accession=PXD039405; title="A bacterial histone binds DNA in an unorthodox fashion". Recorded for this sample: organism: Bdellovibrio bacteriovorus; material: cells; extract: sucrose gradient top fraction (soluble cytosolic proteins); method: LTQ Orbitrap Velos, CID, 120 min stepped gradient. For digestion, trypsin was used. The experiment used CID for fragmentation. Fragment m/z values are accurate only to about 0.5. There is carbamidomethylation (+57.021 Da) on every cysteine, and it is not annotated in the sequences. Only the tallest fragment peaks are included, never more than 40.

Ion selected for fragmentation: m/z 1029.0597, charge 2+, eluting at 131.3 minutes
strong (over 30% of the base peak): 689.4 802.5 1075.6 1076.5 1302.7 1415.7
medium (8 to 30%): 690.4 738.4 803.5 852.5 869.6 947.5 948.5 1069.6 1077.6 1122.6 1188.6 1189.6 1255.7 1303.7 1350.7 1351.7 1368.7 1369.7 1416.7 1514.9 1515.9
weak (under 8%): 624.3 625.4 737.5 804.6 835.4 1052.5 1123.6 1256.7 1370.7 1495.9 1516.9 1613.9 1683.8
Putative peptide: LDNTVVLNISADLPFAQAR [almost certain, 99%]
PTMs: none; Monoisotopic mass: 2056.0953 Da; Mass error: +4.6 ppm; Matched intensity: 92%; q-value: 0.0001; Protein: Thiol peroxidase (tpx, Q6MQY7); Protein positions: 74-92
Marked peaks: b6-H2O 624.3, b6-NH3 625.4, y6 689.4, y6 M+1 690.4, b7-H2O 737.5, b7-NH3 738.4, y7 802.5, y7 M+1 803.5, b8-NH3 852.5, b8 869.6, b10-NH3 1052.5, b10 1069.6, y10 1075.6, y10 M+1 1076.5, b11-H2O 1122.6, y11 1188.6, y11 M+1 1189.6, b12 1255.7, b12 M+1 1256.7, y12 1302.7, y12 M+1 1303.7, b13-H2O 1350.7, b13-NH3 1351.7, b13 1368.7, b13 M+1 1369.7, y13 1415.7, y13 M+1 1416.7, y14 1514.9, y14 M+1 1515.9, y15 1613.9, b16 1683.8